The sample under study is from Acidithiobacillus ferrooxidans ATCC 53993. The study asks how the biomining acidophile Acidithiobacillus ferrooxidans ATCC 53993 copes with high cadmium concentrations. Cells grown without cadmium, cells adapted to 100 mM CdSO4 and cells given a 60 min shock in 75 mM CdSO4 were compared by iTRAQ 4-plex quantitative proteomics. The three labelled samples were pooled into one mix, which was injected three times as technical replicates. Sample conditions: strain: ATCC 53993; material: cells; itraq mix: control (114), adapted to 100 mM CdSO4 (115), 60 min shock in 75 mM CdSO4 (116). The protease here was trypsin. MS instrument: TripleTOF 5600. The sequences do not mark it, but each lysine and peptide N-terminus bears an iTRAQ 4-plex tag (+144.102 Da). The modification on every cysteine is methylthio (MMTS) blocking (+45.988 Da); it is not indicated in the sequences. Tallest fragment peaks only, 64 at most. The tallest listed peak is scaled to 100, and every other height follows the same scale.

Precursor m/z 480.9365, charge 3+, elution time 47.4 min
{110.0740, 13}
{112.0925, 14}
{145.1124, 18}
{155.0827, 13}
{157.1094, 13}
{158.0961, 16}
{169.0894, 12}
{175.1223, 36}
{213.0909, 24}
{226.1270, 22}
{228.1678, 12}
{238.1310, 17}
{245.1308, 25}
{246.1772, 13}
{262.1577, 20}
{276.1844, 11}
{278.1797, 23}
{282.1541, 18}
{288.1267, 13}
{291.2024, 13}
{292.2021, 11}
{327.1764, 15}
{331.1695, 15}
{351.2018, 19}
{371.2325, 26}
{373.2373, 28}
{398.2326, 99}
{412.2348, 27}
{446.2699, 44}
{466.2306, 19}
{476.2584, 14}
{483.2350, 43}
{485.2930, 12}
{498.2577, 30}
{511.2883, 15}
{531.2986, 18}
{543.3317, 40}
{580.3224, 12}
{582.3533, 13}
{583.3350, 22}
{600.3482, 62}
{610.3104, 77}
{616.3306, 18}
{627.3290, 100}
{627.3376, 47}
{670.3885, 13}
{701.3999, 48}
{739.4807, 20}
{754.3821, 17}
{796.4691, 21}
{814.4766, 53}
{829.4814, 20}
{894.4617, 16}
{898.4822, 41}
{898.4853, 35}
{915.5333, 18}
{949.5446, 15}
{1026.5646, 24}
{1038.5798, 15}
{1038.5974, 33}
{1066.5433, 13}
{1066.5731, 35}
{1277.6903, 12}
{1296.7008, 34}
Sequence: GGRPDLTGPAISR
Confidence: 99%
Modifications: only the fixed ones
Elemental formula: C58[13C]3H105N20[15N]O19
Calculated monoisotopic mass: 1439.7967 Da
Backbone bonds with an ion: 8 of 12
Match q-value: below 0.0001
Protein: Alpha/beta hydrolase (DN052_15380, A0A2W1KBI6)
Residues whose order the peaks leave open: G1-R3, P4-D5, I11-S12
Marked peaks: 175.1223 [y(1)]; 446.2699 [y(4)]; 543.3317 [y(5)]; 600.3482 [y(6)]; 701.3999 [y(7)]; 351.2018 [y(7)^2]; 814.4766 [y(8)]; 1026.5646 [y(10)]; 627.3290 [b(5)]; 898.4853 [b(8)]; 1066.5731 [b(10)]; 157.1094 [y(1)-H2O]; 796.4691 [y(8)-H2O]; 398.2326 [b(3)-NH3]; 610.3104 [b(5)-NH3]; 412.2348 [b(7)-H2O^2]; 1038.5798 [a(10)]; 155.0827 [int GP]